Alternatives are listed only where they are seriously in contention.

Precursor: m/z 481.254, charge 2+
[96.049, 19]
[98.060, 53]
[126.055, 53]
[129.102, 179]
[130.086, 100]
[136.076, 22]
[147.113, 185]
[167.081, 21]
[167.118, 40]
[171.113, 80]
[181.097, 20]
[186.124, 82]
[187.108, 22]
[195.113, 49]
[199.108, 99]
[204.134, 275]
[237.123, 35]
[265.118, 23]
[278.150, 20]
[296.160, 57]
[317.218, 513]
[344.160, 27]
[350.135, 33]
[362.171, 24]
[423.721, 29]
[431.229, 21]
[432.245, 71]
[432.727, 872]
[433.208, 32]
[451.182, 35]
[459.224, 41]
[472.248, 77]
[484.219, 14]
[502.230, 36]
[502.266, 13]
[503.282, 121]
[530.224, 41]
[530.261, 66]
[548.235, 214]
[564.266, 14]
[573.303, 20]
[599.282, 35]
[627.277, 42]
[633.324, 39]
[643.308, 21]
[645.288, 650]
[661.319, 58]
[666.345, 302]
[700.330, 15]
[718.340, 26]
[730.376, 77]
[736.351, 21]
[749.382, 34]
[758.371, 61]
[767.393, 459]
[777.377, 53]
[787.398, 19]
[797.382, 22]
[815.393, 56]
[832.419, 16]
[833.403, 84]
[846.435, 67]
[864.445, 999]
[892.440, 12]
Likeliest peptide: (ac)-MKDIDIGK
Match confidence: likely
Other contenders: PPYTVAADK - unlikely
Precursor neutral mass: 960.493 Da
Annotated peaks (best match): {"147.113": "y1", "204.134": "y2", "317.218": "y3", "432.245": "y4", "530.261": "b4", "645.288": "b5", "758.371": "b6", "815.393": "b7", "129.102": "y1-H2O", "130.086": "y1-NH3", "186.124": "y2-H2O", "187.108": "y2-NH3", "627.277": "b5-H2O", "797.382": "b7-H2O", "502.266": "a4", "730.376": "a6", "787.398": "a7", "472.248": "p-H2O^2"}

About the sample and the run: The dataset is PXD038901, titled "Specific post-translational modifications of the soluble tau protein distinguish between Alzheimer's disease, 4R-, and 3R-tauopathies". The specimen is from Homo sapiens. Enzymatic digestion was performed using trypsin. The peptide ions were fragmented by HCD; the mass spectrometer was Orbitrap Fusion Lumos.